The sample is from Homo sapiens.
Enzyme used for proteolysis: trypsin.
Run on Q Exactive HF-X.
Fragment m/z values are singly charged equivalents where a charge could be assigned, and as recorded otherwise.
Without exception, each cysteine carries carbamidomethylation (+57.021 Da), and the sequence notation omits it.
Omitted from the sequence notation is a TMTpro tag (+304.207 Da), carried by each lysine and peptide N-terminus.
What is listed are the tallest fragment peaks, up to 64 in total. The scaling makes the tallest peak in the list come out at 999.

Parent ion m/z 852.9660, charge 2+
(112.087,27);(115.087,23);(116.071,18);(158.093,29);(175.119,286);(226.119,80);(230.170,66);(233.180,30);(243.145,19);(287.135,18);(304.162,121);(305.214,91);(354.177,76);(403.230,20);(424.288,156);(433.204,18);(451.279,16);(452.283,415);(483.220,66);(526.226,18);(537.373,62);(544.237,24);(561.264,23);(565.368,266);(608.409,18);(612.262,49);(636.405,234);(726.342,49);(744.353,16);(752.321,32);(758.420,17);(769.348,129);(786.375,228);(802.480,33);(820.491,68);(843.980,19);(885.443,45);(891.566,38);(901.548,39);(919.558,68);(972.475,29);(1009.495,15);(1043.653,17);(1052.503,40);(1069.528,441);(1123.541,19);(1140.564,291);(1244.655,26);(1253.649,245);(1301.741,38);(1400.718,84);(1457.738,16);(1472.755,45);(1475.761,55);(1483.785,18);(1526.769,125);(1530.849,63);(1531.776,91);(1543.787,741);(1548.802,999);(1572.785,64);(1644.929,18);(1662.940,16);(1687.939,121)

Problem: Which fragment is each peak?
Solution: 175.12 y1 | 304.16 y2 | 433.20 y3 | 561.26 y4 | 786.38 y6 | 885.44 y7 | 972.48 y8 | 1069.53 y9 | 1140.56 y10 | 1253.65 y11 | 452.28 b1 | 565.37 b2 | 636.41 b3 | 820.49 b5 | 919.56 b6 | 158.09 y1-NH3 | 287.14 y2-NH3 | 544.24 y4-NH3 | 769.35 y6-NH3 | 1052.50 y9-NH3 | 1123.54 y10-NH3 | 802.48 b5-H2O | 901.55 b6-H2O | 424.29 a1 | 537.37 a2 | 608.41 a3 | 891.57 a6 | 226.12 int. PQ | 354.18 int. PQQ | 483.22 int. PQQE | 612.26 int. PQQEE | 112.09 imm R-NH3 | 305.21 tag ion

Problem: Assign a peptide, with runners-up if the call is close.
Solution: FIAPSVPQQEER 99%

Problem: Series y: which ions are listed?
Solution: y1, y2, y3, y4, y6, y7, y8, y9, y10 and y11.

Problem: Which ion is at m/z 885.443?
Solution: Ion: y7. m/z: 885.443. Corresponds to the last 7 residues (VPQQEER), charge 1+.

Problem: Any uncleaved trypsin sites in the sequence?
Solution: No.